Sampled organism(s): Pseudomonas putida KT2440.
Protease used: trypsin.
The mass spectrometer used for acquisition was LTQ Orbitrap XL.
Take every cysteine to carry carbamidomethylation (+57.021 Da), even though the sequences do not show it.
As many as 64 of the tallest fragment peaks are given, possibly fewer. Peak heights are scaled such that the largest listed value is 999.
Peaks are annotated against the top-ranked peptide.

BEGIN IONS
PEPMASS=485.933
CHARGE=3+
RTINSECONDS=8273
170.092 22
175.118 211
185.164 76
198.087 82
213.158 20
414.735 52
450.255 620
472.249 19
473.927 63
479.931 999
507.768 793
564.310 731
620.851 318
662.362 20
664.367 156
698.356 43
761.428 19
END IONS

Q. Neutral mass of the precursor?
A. Evaluating 3 × (m/z − 1.00728) gives 1454.777 Da.

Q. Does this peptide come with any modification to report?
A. No.

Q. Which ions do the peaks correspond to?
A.
479.931  prec-H2O^3
507.768  y9^2
564.310  y10^2
450.255  y8^2
620.851  y11^2
175.118  y1
664.367  y12^2
198.087  b2-H2O
414.735  y7^2
698.356  y6-NH3
472.249  y4

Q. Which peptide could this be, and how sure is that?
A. QSILDAISRPAER
Reliability: almost certain
Other candidates: none

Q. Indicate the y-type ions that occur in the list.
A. y1, y4, y7, y8, y9, y10, y11 and y12.

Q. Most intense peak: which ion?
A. m/z 479.931: prec-H2O^3, the whole peptide after loss of water.